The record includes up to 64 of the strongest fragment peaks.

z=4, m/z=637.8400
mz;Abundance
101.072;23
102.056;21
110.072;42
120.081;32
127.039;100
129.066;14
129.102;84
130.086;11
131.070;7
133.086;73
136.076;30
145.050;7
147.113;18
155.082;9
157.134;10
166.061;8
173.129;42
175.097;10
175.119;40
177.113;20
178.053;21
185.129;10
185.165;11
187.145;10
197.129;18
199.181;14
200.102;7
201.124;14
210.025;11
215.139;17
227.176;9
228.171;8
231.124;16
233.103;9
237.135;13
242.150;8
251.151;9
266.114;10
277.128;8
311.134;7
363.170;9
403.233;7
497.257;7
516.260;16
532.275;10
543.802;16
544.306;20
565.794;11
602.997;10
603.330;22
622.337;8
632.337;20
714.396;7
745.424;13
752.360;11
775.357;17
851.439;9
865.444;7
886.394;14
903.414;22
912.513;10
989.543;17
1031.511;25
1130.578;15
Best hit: DKHIEELQQALIVKQNEELDR (confidence 0.99)
Elemental formula: C109H182N32O38; Precursor mass error: +0.6 ppm; Intensity explained: 26%; Bond coverage: 12 of 20; Source protein: Structural maintenance of chromosomes protein 5 (SMC5, Q8IY18); Observed mass: 2547.331 Da
Ions assigned: 101.072: Imm-Q | 102.056: Imm-E | 110.072: Imm-H | 175.119: y_1 | 403.233: y_3 | 497.257: b_8(2+) | 516.260: y_8(2+) | 532.275: y_4 | 565.794: y_9(2+) | 622.337: y_10(2+) | 714.396: y_12(2+) | 752.360: b_6 | 775.357: y_6 | 865.444: b_7 | 886.394: y_7-17 | 903.414: y_7 | 1031.511: y_8 | 1130.578: y_9

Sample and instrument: The sample was taken from Homo sapiens. Conditions of this sample: material: peripheral blood mononuclear cells; treatment: untreated control; extract: nuclear proteins; method: Q Exactive LC-MS/MS. Digested with trypsin. The method of fragmentation was HCD.